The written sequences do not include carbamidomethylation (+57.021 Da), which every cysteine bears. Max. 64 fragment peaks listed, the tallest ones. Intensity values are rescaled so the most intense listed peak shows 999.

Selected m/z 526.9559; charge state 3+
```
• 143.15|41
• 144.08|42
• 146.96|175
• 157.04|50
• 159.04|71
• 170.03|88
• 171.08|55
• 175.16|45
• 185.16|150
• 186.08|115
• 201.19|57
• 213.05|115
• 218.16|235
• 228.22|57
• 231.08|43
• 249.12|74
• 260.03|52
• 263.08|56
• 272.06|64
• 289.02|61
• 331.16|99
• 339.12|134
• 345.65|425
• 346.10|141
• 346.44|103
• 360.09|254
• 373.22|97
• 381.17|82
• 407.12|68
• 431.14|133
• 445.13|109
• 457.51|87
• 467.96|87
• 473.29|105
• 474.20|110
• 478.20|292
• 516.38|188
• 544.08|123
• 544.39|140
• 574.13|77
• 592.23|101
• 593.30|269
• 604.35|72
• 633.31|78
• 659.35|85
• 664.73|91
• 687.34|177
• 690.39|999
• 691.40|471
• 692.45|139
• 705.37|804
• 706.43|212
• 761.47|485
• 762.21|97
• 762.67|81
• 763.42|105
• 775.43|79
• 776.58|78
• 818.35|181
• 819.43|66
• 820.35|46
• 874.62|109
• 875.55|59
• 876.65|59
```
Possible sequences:
* GKFSDGLIAPDFLAK: 0.99
PTMs: none
Formula: C74H115N17O21
Explained intensity: 57%
Backbone bonds with an ion: 9 of 14
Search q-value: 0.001
Neutral mass: 1577.846 Da
Residues whose order the peaks leave open: G1-G6
Matched peaks:
* 146.96 = y1+ +K
* 218.16 = y2+ +A
* 331.16 = y3+ +L
* 478.20 = y4+ +F
* 593.30 = y5+ +D
* 690.39 = y6+ +P
* 345.65 = y6++
* 381.17 = y7++ +A
* 874.62 = y8+ +I
* 592.23 = b6+
* 705.37 = b7+ +L
* 818.35 = b8+ +I
* 445.13 = b9++ +A
* 201.19 = y2-NH3+
* 687.34 = b7-H2O+
* 761.47 = y14++ or y7+
* 691.40 = y6+ 13C
* 706.43 = b7+ 13C
* 819.43 = b8+ 13C
* 875.55 = y8+ 13C

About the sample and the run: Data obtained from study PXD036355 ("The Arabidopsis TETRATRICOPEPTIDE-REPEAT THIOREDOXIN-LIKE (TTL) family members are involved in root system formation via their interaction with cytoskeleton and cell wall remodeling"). The material is from Arabidopsis thaliana. Sample conditions: material: seedlings (2-week-old); extract: anti-GFP immunoprecipitate. Enzyme used for proteolysis: trypsin. Spectra from Orbitrap Fusion. The fragment scans are low resolution (about ±0.5 m/z).